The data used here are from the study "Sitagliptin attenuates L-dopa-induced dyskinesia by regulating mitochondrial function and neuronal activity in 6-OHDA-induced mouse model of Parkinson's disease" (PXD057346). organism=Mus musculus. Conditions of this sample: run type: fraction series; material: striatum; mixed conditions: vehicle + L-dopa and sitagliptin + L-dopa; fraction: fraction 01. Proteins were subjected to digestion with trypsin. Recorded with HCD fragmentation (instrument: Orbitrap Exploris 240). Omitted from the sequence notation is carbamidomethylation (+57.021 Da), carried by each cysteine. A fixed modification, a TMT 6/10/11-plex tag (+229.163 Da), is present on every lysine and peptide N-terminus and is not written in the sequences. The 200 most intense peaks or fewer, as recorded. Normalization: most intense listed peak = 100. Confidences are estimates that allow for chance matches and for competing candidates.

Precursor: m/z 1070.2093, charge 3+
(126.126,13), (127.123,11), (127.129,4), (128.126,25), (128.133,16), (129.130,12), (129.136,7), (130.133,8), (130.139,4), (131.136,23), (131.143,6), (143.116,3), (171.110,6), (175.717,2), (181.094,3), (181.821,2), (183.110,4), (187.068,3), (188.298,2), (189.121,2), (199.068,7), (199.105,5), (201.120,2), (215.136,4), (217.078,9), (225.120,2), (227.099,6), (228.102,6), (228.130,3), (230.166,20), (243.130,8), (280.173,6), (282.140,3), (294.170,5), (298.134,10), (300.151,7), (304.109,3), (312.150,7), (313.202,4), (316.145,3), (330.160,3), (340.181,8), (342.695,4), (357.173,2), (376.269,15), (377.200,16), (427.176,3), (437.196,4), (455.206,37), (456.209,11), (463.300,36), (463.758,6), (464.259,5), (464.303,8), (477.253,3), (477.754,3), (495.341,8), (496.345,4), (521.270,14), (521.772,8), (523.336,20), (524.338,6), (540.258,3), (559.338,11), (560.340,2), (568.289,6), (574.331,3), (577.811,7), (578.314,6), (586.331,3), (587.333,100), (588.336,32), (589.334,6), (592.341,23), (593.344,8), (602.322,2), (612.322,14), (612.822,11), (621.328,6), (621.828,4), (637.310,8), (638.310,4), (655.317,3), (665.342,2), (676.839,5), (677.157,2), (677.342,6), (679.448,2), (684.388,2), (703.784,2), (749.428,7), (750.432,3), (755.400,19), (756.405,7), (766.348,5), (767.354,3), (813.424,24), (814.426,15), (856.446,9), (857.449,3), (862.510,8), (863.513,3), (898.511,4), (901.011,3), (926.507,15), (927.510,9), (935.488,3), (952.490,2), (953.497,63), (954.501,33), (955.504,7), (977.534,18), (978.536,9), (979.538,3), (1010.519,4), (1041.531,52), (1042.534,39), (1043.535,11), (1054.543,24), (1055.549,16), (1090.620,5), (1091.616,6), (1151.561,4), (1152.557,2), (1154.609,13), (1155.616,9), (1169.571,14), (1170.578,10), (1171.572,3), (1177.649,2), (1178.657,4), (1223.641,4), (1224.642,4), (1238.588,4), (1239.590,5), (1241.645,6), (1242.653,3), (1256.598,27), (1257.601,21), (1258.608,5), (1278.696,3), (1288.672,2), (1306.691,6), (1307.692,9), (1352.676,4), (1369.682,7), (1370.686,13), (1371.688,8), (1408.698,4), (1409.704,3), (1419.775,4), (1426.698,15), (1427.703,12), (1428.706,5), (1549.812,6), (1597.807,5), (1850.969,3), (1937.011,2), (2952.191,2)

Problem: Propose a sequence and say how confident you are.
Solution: M[Oxidation]PIPELDLSELEGLGLSDTPTYESK
Conf.: near certain, 99%

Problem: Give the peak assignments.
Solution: [(587.333, "b3"), (953.497, "y6"), (1041.531, "b7"), (1042.534, "b7 isotope"), (455.206, "int. PELD"), (463.300, "y2"), (954.501, "y6 isotope"), (588.336, "b3 isotope"), (1256.598, "y9"), (128.126, "tag reporter"), (813.424, "b5"), (1054.543, "y7"), (592.341, "y3"), (131.136, "tag reporter"), (1257.601, "y9 isotope"), (523.336, "b3-CH4SO"), (230.166, "cleaved tag"), (755.400, "y4"), (977.534, "b7-CH4SO"), (1055.549, "y7 isotope"), (128.133, "tag reporter"), (377.200, "b1"), (376.269, "y1"), (1426.698, "y11"), (926.507, "b6"), (814.426, "b5 isotope"), (1169.571, "y8"), (1370.686, "b10"), (1154.609, "b8"), (126.126, "tag reporter"), (1427.703, "y11 isotope"), (129.130, "tag reporter"), (1043.535, "b7 2nd isotope"), (559.338, "a3"), (127.123, "tag reporter"), (456.209, "int. PELD isotope"), (298.134, "int. DLS-H2O"), (1170.578, "y8 isotope"), (217.078, "int. SE"), (1155.616, "b8 isotope"), (856.446, "y5"), (978.536, "b7-CH4SO isotope"), (1307.692, "b10-CH4SO isotope"), (927.510, "b6 isotope"), (1371.688, "b10 isotope"), (464.303, "y2 isotope"), (593.344, "y3 isotope"), (243.130, "int. EL"), (862.510, "b6-CH4SO"), (340.181, "int. IPE"), (130.133, "tag reporter"), (955.504, "y6 2nd isotope"), (1369.682, "y10"), (199.068, "int. SE-H2O"), (756.405, "y4 isotope"), (749.428, "b5-CH4SO"), (312.150, "int. LSE-H2O"), (129.136, "tag reporter"), (300.151, "int. LEG"), (227.099, "int. PE"), (1091.616, "b8-CH4SO isotope"), (568.289, "int. PELDL"), (171.110, "int. GL"), (1241.645, "b9"), (1306.691, "b10-CH4SO"), (524.338, "b3-CH4SO isotope"), (131.143, "tag reporter"), (1090.620, "b8-CH4SO"), (199.105, "int. TP"), (1258.608, "y9 2nd isotope"), (1428.706, "y11 2nd isotope"), (1239.590, "y9-H2O isotope"), (130.139, "tag reporter"), (127.129, "tag reporter"), (1352.676, "b10-H2O"), (1223.641, "b9-H2O"), (1238.588, "y9-H2O"), (215.136, "int. EL-CO"), (1224.642, "b9-H2O isotope"), (183.110, "int. LS-H2O"), (898.511, "a6"), (1408.698, "y11-H2O"), (1419.775, "b11-CH4SO"), (1151.561, "y8-H2O"), (282.140, "int. LEG-H2O"), (1409.704, "y11-H2O isotope"), (477.253, "y6^2"), (1171.572, "y8 2nd isotope"), (979.538, "b7-CH4SO 2nd isotope"), (655.317, "int. PELDLS"), (143.116, "int. GL-CO"), (863.513, "b6-CH4SO isotope"), (574.331, "y3-H2O"), (1242.653, "b9 isotope"), (935.488, "y6-H2O"), (187.068, "int. EG"), (857.449, "y5 isotope"), (750.432, "b5-CH4SO isotope"), (228.130, "int. GLG"), (181.094, "int. TP-H2O"), (304.109, "int. SDT"), (316.145, "int. DLS"), (330.160, "int. LSE"), (477.754, "y6^2 isotope"), (225.120, "int. EL-H2O"), (665.342, "int. PIPELD"), (201.120, "int. LS"), (1152.557, "y8-H2O isotope"), (357.173, "int. EGLG"), (1177.649, "b9-CH4SO"), (684.388, "b4"), (560.340, "a3 isotope")]

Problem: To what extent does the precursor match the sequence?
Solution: Referenced to the computed m/z of 1070.2244, the error is -14.1 ppm.

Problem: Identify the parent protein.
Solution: Protein AF1q (Mllt11, P97783), residues 17 to 41.